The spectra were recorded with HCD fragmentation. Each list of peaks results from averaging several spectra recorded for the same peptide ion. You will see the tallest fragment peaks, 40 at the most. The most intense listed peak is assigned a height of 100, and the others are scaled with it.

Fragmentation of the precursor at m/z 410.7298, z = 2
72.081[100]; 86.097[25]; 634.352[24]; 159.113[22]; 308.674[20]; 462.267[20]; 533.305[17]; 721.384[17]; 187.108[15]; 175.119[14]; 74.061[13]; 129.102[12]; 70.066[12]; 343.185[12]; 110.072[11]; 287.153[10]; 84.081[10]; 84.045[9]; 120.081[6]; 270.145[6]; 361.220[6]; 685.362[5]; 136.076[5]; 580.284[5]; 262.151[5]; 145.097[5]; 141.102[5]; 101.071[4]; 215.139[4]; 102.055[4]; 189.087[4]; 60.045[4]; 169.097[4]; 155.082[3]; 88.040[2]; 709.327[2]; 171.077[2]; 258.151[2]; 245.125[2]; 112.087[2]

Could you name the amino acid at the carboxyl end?
R, that is, arginine.

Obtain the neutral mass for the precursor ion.
819.445 Da, obtained as 2 × (m/z − 1.00728).

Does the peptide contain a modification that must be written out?
No.

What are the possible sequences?
#1 VSTATVSR (very strong)

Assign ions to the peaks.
{"72.08": "Imm-V", "634.35": "y6", "159.11": "a2", "308.67": "y6-H2O 2+", "462.27": "y4", "533.31": "y5", "721.38": "y7", "187.11": "b2", "175.12": "y1", "74.06": "Imm-T", "270.15": "b3-H2O", "361.22": "y3", "262.15": "y2", "189.09": "int ST", "60.05": "Imm-S", "169.10": "b2-H2O", "171.08": "int ST-H2O", "258.15": "y5-H2O 2+", "245.13": "y2-NH3", "112.09": "Imm-R-NH3"}

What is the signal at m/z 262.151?
The peak at m/z 262.151 is assigned to y2, which represents the last 2 residues (SR), charge 1+.

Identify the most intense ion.
The signal at m/z 72.081 is annotated Imm-V: the immonium ion of valine.

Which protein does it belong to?
HTH-type transcriptional repressor CytR (cytR, P0ACN7), residues 21 to 28.

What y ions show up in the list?
y1, y2, y3, y4, y5, y6 and y7.